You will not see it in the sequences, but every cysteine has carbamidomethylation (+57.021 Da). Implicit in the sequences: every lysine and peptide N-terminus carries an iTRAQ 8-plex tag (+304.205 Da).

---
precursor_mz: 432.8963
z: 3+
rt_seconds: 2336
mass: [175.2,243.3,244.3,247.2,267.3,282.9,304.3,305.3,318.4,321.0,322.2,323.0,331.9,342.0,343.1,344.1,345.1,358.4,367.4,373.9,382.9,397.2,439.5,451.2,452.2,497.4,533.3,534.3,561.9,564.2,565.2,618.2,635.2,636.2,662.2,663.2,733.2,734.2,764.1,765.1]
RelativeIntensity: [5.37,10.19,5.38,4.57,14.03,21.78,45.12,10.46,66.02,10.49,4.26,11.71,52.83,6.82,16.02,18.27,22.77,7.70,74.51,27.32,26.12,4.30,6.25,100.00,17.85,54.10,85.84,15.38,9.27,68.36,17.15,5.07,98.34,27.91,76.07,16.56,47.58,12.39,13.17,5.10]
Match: DIEALM(ox)ER (prob. 0.99)
Mods: oxidation on M6
Elemental formula: C47[13C]7H93N14[15N]O19S
Calculated mass: 1295.6698 Da
Error: -2.1 ppm
Explained intensity: 82%
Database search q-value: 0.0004
Neutral mass: 1295.667 Da
Residues whose order the peaks leave open: none
What each peak is: 451.2 (y3) | 635.2 (y5) | 533.3 (b2) | 662.2 (b3) | 367.4 (b4++) | 564.2 (y4) | 318.4 (y5++) | 497.4 (b6++) | 733.2 (b4) | 304.3 (y2) | 636.2 (y5 isotope) | 382.9 (y6++) | 282.9 (y4++) | 452.2 (y3 isotope) | 565.2 (y4 isotope) | 663.2 (b3 isotope) | 534.3 (b2 isotope) | 267.3 (b2++) | 764.1 (y6) | 734.2 (b4 isotope) | 561.9 (b7++) | 358.4 (b4-H2O++) | 439.5 (y7++) | 175.2 (y1) | 765.1 (y6 isotope) | 618.2 (y5-NH3)

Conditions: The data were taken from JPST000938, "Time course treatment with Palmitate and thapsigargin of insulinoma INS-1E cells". The sample was sourced from Rattus rattus. Recorded for this sample: material: INS-1E insulinoma cells; strain: INS-1E. Protein digestion was performed with trypsin. Instrument and fragmentation method: LTQ Orbitrap Velos, CID. Low-resolution MS/MS; allow 0.5 m/z on fragment masses.